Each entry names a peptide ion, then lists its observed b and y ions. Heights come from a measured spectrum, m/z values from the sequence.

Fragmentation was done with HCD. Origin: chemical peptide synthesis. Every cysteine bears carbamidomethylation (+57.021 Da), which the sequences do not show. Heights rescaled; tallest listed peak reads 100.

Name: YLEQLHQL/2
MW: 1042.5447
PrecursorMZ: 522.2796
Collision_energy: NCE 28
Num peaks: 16
132.102 1 y1
260.160 5 y2
277.155 40 b2
384.206 1 y6++
397.219 24 y3
406.197 6 b3
440.748 5 y7++
456.732 3 b7++
510.303 13 y4
534.256 3 b4
638.362 17 y5
647.340 1 b5
767.405 100 y6
784.399 3 b6
880.489 25 y7
912.457 1 b7

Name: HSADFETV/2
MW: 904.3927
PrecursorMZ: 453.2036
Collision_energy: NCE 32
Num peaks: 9
110.071 100 imm. H
118.086 96 y1
219.134 89 y2
225.098 66 b2
296.135 19 b3
411.162 94 b4
558.231 91 b5
687.273 92 b6
788.321 11 b7

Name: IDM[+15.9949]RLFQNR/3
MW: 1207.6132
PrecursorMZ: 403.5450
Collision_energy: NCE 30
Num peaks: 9
175.119 11 y1
229.118 5 b2
289.162 5 y2
417.220 16 y3
490.758 62 y7++
532.255 3 b4
548.272 100 y8++
564.289 14 y4
677.373 11 y5

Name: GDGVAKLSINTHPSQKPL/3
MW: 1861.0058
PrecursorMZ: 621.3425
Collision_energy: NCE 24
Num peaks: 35
132.102 3 y1
173.056 2 b2
229.155 100 y2
230.077 8 b3
329.146 9 b4
335.200 10 y6++
357.250 4 y3
400.183 8 b5
403.730 7 y7++
454.253 4 y8++
511.275 3 y9++
528.278 4 b6
528.788 3 b11++
567.817 2 y10++
572.340 4 y5
597.317 49 b12++
611.333 19 y11++
641.362 9 b7
645.844 2 b13++
667.875 26 y12++
669.393 69 y6
689.360 3 b14++
728.394 3 b8
731.922 21 y13++
753.389 9 b15++
767.441 31 y14++
806.452 3 y7
817.436 87 b16++
841.478 4 b9
845.486 2 y16++
955.521 3 b10
1021.543 2 y9
1056.568 11 b11
1134.627 2 y10
1193.627 6 b12

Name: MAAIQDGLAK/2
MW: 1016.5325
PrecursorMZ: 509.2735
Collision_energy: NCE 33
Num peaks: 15
147.113 7 y1
203.085 80 b2
218.150 12 y2
274.122 62 b3
316.174 2 y6++
331.234 4 y3
372.716 7 y7++
387.206 2 b4
388.255 28 y4
408.235 2 y8++
503.282 25 y5
631.341 60 y6
744.425 48 y7
815.462 100 y8
886.499 57 y9

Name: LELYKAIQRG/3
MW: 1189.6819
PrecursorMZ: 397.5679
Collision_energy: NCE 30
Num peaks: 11
232.140 7 y2
243.134 31 b2
336.711 42 y6++
360.199 18 y3
418.243 23 y7++
473.283 34 y4
474.785 22 y8++
539.306 28 y9++
544.320 100 y5
672.415 49 y6
835.478 21 y7

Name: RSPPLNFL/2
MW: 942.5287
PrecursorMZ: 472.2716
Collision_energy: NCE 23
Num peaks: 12
132.102 12 y1
219.627 6 b4++
244.140 5 b2
276.169 6 b5++
279.170 25 y2
333.190 12 b6++
393.213 4 y3
406.724 16 b7++
551.330 25 b5
665.373 100 b6
700.403 2 y6
812.441 19 b7

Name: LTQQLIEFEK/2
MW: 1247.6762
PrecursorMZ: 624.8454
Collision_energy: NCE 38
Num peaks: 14
147.113 57 y1
215.139 37 b2
276.155 48 y2
343.198 5 b3
423.224 100 y3
471.256 20 b4
552.266 98 y4
568.303 2 y9++
584.340 5 b5
665.350 65 y5
778.435 50 y6
906.493 23 y7
1034.552 9 y8
1135.599 7 y9

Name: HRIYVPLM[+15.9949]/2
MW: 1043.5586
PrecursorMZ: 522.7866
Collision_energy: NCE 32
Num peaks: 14
166.053 76 y1
279.137 100 y2
285.661 4 b4++
294.167 51 b2
335.195 16 b5++
376.190 46 y3
383.722 28 b6++
407.251 10 b3
440.264 13 b7++
475.258 2 y4
570.315 19 b4
669.383 100 b5
766.436 49 b6
879.520 71 b7

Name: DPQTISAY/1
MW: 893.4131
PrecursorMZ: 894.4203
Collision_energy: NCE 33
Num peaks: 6
182.081 12 y1
213.087 22 b2
341.146 56 b3
442.193 100 b4
555.277 27 b5
642.309 17 b6

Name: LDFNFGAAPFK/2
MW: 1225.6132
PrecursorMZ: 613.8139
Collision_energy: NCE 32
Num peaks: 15
147.113 11 y1
229.118 40 b2
294.181 10 y2
369.203 1 y7++
376.187 8 b3
391.234 100 y3
462.271 32 y4
490.230 6 b4
533.308 13 y5
590.330 78 y6
637.298 4 b5
737.398 60 y7
851.441 43 y8
998.509 34 y9
1113.536 25 y10

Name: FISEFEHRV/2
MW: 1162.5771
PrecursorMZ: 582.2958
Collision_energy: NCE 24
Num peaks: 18
261.160 24 b2
274.187 4 y2
344.182 1 y5++
348.192 6 b3
408.704 1 y6++
411.246 9 y3
452.220 43 y7++
477.234 3 b4
508.762 11 y8++
523.756 12 b8++
540.289 10 y4
624.303 1 b5
687.357 18 y5
753.345 2 b6
816.400 11 y6
890.404 3 b7
903.432 100 y7
1016.516 3 y8